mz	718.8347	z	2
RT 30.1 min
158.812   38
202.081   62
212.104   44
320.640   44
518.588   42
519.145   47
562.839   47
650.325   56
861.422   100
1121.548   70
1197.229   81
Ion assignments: 202.081 [b2], 212.104 [int(NP)], 650.325 [y5], 861.422 [y7], 1121.548 [y9]
Candidates, best first: {"SNNPYPNPMQFK": "90%"}
PTMs: none
Theoretical neutral mass: 1435.6554 Da
Matched intensity: 53%
Backbone bonds with an ion: 4 of 11
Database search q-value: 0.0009
Order taken from the database: S1-N2, P4-Y5, P6-N7, P8-K12

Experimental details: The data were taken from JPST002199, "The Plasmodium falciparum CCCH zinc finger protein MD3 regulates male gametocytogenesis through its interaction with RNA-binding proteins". Protein cleavage by trypsin. Spectra were acquired by HCD fragmentation.